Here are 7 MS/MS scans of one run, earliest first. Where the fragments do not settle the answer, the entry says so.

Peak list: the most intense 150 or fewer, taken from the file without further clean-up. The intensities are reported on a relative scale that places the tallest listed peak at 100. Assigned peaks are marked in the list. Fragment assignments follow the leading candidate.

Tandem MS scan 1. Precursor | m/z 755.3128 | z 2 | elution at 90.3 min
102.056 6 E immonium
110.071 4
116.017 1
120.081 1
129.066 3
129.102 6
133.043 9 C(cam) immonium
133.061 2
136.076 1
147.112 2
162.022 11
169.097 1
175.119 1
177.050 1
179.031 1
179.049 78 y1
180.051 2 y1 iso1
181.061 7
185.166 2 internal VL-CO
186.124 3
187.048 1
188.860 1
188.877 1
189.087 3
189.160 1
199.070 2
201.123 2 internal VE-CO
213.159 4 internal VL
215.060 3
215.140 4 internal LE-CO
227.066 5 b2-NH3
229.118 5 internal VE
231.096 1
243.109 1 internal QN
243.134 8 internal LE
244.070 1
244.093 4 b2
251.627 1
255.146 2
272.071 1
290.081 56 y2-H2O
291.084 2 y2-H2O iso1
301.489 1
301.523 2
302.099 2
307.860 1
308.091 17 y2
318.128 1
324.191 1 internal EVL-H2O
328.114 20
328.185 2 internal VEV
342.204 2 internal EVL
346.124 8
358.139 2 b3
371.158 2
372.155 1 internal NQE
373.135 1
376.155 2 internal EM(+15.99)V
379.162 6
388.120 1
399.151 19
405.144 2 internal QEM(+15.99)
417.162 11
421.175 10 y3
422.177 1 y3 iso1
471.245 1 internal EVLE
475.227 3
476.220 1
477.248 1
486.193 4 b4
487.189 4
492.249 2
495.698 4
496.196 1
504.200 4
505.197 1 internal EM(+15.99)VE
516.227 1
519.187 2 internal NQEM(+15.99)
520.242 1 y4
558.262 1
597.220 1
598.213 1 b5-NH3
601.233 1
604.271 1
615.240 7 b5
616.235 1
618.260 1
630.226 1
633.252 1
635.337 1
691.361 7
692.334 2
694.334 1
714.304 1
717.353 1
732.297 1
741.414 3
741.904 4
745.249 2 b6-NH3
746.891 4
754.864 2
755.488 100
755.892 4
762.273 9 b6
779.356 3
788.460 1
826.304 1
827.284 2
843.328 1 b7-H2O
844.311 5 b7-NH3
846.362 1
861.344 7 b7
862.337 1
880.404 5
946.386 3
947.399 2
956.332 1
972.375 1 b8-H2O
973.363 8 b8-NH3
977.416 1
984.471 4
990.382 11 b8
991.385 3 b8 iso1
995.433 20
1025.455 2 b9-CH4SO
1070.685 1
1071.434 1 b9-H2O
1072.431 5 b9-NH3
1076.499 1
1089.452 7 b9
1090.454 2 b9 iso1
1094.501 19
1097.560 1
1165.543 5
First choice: DQNQEM(+15.99)VEVLEC(+57.02) - almost certain, 99%
Modifications: oxidation on M6 and carbamidomethylation on C12
Formula: C59H96N16O26S2
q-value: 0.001
Specificity: one end was not made by the enzyme

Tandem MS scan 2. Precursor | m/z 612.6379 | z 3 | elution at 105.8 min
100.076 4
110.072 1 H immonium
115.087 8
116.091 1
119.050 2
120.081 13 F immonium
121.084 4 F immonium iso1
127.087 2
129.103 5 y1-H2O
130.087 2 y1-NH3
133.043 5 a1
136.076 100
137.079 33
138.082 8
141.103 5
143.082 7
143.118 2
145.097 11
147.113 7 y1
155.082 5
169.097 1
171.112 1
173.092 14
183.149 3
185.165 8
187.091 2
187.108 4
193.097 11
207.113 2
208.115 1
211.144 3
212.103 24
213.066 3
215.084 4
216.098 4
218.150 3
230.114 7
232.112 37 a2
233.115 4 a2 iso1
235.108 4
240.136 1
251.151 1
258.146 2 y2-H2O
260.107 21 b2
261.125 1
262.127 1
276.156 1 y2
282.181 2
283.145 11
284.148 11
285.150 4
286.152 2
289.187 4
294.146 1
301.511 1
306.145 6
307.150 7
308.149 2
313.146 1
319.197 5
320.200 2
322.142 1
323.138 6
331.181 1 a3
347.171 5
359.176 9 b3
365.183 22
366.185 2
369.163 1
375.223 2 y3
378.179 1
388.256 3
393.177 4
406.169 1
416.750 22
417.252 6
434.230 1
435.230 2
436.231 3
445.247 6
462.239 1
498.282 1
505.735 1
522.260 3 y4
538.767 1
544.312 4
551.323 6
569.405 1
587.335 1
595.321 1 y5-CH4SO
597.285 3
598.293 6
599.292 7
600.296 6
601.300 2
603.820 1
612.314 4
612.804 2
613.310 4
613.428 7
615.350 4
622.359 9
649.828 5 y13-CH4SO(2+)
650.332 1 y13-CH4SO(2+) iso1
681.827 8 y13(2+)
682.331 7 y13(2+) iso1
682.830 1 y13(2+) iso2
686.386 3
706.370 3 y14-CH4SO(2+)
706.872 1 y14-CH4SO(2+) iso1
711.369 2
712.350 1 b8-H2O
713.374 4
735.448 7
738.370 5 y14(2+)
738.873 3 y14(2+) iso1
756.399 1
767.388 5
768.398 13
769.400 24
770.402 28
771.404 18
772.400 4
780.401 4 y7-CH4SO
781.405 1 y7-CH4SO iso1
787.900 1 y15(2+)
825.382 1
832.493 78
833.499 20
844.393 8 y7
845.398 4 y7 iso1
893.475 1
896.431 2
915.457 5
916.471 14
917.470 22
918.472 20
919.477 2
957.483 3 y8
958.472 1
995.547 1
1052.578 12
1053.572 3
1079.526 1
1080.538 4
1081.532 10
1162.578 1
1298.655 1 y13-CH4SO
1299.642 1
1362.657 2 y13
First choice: C(+57.02)VVIGGSGFLGQHM(+15.99)VEK isolated at M+2 - highly likely, 90%
Modifications: carbamidomethylation on C1 and oxidation on M14
Formula: C79H128N22O24S2
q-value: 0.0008
Protein's organism: Gallus gallus

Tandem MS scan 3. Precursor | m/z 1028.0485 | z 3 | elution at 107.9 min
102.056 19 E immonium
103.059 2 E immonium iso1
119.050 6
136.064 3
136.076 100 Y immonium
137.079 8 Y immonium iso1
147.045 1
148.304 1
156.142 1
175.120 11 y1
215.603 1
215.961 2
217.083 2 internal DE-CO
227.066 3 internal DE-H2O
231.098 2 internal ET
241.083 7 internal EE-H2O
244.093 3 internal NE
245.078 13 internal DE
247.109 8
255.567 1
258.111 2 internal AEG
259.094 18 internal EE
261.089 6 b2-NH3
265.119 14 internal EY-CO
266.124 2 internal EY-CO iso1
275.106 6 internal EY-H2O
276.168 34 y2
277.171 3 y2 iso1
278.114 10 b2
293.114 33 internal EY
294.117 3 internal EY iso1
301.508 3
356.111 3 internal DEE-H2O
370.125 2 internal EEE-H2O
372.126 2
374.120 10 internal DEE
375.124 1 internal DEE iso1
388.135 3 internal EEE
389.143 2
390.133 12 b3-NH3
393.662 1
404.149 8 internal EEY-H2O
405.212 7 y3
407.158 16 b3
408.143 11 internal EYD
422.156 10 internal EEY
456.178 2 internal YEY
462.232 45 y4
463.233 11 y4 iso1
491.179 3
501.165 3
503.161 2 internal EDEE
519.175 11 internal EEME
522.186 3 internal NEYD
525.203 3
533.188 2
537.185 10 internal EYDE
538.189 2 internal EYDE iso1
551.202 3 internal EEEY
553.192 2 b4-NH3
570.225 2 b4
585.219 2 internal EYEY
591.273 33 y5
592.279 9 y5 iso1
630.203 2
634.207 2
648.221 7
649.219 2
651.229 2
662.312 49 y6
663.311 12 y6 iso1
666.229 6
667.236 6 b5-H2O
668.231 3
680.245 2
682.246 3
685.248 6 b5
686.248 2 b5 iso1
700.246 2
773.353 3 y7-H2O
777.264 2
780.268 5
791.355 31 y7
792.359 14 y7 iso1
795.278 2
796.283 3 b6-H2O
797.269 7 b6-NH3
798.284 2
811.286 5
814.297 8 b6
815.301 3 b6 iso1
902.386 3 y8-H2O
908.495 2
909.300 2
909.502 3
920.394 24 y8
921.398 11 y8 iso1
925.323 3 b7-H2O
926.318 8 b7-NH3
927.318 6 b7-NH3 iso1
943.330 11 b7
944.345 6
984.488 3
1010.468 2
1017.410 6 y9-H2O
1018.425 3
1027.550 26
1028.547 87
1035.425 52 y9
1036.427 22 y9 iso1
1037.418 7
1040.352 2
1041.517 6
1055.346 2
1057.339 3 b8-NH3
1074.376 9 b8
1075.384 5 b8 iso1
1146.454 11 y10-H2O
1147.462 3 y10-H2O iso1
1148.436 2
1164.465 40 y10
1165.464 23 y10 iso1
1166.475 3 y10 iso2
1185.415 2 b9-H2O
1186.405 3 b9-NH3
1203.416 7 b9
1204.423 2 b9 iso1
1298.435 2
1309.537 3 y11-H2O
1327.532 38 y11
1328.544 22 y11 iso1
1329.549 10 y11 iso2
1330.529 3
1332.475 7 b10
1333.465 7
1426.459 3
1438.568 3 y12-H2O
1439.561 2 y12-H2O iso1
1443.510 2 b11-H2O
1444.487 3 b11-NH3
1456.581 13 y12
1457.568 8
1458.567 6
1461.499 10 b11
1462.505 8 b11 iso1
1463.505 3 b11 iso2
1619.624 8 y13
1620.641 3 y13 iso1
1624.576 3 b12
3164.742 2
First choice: YNEYDEEMEEEYEYEDEEAEGETR isolated at M+2 - almost certain, 99%
Modifications: none
Formula: C128H174N28O59S
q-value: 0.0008
Protein's organism: Gallus gallus

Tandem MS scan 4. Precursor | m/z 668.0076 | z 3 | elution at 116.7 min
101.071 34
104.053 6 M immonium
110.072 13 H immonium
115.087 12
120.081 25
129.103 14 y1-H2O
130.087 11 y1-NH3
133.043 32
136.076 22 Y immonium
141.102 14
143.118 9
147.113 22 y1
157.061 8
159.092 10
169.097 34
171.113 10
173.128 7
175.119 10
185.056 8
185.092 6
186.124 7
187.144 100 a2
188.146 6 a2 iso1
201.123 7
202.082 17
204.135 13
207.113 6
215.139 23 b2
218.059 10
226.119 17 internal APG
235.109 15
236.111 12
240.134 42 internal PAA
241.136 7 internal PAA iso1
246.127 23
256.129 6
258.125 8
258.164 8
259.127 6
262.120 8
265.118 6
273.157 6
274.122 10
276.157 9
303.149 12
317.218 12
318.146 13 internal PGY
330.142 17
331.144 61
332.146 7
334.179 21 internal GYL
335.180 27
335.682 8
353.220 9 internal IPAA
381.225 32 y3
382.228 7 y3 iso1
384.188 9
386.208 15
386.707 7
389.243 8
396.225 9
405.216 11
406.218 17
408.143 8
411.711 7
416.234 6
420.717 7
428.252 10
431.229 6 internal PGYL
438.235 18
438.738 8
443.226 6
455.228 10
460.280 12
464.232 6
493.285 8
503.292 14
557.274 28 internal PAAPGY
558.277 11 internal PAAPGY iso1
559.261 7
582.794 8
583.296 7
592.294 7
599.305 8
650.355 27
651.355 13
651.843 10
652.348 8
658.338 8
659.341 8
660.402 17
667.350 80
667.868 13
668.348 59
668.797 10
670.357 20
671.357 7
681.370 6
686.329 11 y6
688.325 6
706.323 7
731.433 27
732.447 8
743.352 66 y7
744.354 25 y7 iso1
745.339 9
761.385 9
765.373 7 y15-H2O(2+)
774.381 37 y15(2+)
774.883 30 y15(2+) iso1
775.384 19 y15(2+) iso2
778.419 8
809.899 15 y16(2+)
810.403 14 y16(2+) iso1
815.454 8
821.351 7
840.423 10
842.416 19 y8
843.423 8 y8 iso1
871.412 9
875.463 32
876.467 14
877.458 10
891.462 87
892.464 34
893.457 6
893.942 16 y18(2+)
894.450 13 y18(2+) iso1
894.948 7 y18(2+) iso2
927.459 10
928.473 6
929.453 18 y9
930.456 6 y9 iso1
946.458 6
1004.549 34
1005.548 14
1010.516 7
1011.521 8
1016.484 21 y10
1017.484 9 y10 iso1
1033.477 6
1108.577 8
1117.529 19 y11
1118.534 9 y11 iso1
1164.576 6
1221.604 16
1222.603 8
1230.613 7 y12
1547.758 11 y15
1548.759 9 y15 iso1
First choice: TIPAAPGYLTSSVGSSMPHK isolated at M+1 - almost certain, 99%
Modifications: none
Formula: C88H141N23O28S
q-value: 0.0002

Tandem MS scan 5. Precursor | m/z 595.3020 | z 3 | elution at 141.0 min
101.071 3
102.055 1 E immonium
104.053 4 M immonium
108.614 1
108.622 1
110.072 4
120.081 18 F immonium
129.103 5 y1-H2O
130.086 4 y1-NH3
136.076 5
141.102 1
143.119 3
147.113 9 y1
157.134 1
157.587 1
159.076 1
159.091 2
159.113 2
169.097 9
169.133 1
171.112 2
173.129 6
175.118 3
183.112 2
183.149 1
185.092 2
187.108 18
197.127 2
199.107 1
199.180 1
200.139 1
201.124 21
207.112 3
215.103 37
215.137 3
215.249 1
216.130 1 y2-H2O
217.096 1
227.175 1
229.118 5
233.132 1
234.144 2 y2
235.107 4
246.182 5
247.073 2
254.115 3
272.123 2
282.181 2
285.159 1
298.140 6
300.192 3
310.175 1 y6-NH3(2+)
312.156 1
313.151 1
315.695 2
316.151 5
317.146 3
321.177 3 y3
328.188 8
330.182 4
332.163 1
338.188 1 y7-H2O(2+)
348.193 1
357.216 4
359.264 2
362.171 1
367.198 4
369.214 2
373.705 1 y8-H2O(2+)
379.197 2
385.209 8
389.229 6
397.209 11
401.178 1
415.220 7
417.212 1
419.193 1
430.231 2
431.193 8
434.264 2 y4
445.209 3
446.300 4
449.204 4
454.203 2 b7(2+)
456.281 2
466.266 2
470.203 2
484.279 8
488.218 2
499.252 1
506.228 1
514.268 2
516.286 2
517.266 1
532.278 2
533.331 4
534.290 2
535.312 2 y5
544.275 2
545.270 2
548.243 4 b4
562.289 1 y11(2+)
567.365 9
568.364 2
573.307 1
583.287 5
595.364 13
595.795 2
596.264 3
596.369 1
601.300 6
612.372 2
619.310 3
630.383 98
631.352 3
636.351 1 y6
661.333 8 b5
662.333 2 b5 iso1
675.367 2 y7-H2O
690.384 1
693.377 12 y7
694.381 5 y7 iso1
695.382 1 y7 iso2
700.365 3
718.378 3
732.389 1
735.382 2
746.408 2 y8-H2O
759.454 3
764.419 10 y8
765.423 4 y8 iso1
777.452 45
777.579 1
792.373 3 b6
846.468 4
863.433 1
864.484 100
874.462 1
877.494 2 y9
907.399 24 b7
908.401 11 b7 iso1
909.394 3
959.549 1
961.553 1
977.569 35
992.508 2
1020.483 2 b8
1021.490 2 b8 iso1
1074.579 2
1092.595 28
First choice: FREDLMN(+0.98)IAGTTLSSK - almost certain, 99%
Modifications: deamidation on N7
Formula: C76H126N20O27S
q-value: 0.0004
Protein's organism: Gallus gallus

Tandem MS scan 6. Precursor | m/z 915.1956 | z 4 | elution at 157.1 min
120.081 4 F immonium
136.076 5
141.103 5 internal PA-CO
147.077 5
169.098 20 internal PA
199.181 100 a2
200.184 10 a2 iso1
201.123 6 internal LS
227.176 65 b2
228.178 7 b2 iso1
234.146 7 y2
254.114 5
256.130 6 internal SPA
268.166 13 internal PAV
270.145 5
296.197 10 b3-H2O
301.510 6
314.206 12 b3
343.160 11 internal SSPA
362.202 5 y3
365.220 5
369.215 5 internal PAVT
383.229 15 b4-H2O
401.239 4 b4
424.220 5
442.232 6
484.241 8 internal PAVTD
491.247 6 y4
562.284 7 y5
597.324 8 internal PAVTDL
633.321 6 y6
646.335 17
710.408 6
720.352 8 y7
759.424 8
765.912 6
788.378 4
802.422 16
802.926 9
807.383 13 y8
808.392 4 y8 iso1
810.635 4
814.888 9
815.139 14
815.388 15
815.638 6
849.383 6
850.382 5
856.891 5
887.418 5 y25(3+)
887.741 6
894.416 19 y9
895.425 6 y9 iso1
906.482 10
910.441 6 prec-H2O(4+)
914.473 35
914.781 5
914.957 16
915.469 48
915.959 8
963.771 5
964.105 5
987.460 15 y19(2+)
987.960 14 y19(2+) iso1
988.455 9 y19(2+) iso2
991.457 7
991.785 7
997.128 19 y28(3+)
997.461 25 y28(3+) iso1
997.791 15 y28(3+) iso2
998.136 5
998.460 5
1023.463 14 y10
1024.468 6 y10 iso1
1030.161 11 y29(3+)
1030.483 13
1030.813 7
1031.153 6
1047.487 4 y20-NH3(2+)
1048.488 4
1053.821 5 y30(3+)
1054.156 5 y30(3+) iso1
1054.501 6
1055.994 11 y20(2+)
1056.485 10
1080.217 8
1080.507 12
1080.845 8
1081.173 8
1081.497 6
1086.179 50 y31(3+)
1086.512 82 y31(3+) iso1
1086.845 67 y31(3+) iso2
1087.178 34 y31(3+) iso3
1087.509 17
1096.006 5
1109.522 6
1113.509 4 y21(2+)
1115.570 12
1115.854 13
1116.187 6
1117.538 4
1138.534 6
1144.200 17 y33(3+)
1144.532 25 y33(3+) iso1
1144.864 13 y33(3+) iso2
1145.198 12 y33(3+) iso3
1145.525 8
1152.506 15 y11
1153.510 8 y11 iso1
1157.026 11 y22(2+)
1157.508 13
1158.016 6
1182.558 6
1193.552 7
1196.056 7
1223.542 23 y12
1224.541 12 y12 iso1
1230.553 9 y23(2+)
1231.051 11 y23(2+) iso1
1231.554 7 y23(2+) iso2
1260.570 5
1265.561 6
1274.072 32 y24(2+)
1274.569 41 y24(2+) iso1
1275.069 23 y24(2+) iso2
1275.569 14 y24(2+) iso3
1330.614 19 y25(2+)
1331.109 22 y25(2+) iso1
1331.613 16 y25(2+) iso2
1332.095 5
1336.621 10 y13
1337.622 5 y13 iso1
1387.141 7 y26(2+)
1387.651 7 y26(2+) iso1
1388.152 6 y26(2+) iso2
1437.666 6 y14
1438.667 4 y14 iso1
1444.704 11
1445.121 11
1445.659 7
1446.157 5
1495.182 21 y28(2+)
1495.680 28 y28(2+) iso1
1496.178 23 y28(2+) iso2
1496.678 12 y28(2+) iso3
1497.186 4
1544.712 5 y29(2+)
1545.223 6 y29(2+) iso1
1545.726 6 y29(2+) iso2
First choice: LLSSPAVTDLISFSDHPQSSHTIAEESSSAAEQSK isolated at M+1 - almost certain, 99%
Modifications: none
Formula: C155H246N42O60
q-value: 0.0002
Protein's organism: Gallus gallus

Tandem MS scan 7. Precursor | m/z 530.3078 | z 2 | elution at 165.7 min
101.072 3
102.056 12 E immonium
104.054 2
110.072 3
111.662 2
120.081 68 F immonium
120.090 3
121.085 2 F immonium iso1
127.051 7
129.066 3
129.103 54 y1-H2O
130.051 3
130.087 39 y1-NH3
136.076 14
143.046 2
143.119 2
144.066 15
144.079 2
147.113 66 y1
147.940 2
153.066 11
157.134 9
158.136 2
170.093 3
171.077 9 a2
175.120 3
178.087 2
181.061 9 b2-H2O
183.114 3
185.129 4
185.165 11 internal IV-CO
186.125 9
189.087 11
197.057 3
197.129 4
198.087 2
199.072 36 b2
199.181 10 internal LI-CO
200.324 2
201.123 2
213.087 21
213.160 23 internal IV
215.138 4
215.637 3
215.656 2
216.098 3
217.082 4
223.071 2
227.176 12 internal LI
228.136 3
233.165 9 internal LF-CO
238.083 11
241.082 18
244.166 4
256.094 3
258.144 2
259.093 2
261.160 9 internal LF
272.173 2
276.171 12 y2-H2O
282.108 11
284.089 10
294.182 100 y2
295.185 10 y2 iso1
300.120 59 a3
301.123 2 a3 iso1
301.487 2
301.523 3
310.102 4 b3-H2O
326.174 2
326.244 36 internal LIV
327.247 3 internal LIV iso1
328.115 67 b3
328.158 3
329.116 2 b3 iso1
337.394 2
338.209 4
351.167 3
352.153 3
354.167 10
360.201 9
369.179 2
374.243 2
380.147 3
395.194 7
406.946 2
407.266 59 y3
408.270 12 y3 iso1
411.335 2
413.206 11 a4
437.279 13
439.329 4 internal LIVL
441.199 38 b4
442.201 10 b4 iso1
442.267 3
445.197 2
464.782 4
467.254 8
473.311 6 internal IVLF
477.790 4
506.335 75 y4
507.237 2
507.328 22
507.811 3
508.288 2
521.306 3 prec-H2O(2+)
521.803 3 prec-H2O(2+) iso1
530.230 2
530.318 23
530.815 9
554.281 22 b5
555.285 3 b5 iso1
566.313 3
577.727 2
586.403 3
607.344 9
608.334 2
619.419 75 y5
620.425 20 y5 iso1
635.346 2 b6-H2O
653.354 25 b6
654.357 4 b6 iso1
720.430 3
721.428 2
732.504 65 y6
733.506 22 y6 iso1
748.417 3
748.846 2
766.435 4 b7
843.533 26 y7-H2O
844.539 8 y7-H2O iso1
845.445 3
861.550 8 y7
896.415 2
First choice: D(-18.01)TELIVLFK - about even, 55%; else DT(-18.01)ELIVLFK - less likely, 35%

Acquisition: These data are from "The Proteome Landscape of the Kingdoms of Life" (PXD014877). A survey of the proteomes of about 100 taxonomically diverse organisms from all kingdoms of life (bacteria, archaea, protists, fungi, plants, animals), measured with one standardized workflow using a microstructured chromatography column. Eukaryotic digests were split into 8 high-pH reversed-phase fractions, while prokaryotes were measured as single runs. The data are used to compare proteome composition across species and to train peptide property prediction. Conditions of this sample: organism: Gallus gallus; fraction: high-pH fraction 7. The digest was prepared with trypsin. The peptide ions were fragmented by HCD; the mass spectrometer was Q Exactive.